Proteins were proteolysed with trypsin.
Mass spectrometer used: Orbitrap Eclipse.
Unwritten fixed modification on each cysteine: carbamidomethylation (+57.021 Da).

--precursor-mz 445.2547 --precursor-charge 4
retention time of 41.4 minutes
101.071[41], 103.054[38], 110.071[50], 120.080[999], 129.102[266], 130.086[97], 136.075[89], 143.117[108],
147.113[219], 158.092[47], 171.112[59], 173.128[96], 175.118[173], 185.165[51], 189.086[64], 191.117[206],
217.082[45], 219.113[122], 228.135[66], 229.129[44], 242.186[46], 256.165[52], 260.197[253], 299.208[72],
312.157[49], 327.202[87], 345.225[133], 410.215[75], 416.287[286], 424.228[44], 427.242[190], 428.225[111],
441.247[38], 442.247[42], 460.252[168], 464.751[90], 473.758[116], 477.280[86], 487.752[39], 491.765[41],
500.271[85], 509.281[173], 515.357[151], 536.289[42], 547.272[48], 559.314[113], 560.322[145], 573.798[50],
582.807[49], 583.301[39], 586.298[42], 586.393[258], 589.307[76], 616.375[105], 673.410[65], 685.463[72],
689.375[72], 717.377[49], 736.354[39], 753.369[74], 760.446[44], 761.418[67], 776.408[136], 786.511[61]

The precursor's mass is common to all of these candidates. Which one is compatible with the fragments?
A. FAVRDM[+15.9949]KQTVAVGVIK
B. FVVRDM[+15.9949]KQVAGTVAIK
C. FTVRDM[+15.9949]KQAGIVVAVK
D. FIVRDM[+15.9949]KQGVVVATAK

A.

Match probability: 0.99
Assignments: Imm-Q (101.071), Imm-F (120.080), y1-H2O (129.102), y1-NH3 (130.086), internal-AV-CO (143.117), y1 (147.113), internal-AV (171.112), a2 (191.117), b2 (219.113), internal-AVG (228.135), b4-NH3(2+) (229.129), y2-H2O (242.186), internal-VGV (256.165), y2 (260.197), internal-VAVG (327.202), y4 (416.287), b8-H2O(2+) (487.752), y5 (515.357), b9(2+) (547.272), y6 (586.393), b5 (589.307), y7 (685.463), b6 (736.354), y8 (786.511)